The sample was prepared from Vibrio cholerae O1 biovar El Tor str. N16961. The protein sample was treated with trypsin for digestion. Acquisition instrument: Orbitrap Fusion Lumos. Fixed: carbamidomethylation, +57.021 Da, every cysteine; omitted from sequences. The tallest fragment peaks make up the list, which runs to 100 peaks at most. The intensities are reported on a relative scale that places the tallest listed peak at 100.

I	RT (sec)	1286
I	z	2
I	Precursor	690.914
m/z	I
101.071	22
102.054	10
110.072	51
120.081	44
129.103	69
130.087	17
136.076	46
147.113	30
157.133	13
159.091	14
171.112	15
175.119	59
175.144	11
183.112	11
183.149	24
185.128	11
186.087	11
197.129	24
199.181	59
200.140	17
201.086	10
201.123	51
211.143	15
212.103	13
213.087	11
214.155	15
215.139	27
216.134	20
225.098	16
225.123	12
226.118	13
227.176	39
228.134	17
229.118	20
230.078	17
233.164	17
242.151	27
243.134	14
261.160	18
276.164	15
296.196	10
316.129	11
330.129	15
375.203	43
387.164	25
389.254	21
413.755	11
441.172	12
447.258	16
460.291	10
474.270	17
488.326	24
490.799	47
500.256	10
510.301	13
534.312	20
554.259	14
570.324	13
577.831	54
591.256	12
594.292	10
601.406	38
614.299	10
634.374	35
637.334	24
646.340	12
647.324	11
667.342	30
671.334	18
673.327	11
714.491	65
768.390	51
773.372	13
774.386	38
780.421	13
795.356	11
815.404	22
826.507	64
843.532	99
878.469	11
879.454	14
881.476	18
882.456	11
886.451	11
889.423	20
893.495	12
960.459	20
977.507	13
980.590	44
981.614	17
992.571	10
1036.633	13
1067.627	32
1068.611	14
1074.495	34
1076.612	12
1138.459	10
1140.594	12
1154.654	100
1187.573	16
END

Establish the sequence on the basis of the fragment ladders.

A precursor at m/z 690.914 with charge 2+ means a neutral mass of 1379.813 Da.

y ladder from the C-terminus, baseline water + proton = 19.018:
y1 175.119: +156.101 = R
y2 276.164: +101.045 = T
y3 389.254: +113.090 = L/I
y4 488.326: +99.072 = V
y5 601.406: +113.080 = L/I
y6 714.491: +113.085 = L/I
y7 843.532: +129.041 = E
y8 980.590: +137.058 = H
y9 1067.627: +87.037 = S
y10 1154.654: +87.027 = S
Final y -> MH+: 226.17 = maybe L/I + L/I

Take a proton (1.007) as the start and read the b series from the N-terminus:
b2 227.176: +226.169 = maybe L/I + L/I
b ion 667.342: +440.166 = an unassigned stretch
b ion 780.421: +113.079 = L/I
b ion 992.571: +212.150 = a gap that fits L/I + V (order open)
Step from the final b ion to the whole peptide (MH+ - H2O): 370.24 = an unassigned stretch

Sequence with mass gaps: [226.169]SSHELLVLTR. Read L as L or I.

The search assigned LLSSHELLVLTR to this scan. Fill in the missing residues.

226.169: LL, 226.168 by calculation
The whole peptide comes to 1379.814 Da, against 1379.813 measured.

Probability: 99%
Fragment assignments:
mz,ion
1154.654,y_10
843.532,y_7
714.491,y_6
826.507,y_7-NH3
175.119,y_1
199.181,a_2
577.831,y_10²⁺
110.072,immonium H
201.123,int(LS)
490.799,y_8²⁺
980.590,y_8
227.176,b_2
601.406,y_5
634.374,y_11²⁺
1067.627,y_9
667.342,b_6
215.139,int(LT)
488.326,y_4
197.129,int(LT-H2O)
389.254,y_3
534.312,y_9²⁺
447.258,b_8²⁺
225.098,int(SH)
276.164,y_2
243.134,int(EL)
780.421,b_7
225.123,int(EL-H2O)
441.172,int(SSHE)
183.112,int(LS-H2O)
413.755,y_7-NH3²⁺
102.054,immonium E
992.571,b_9
296.196,b_3-H2O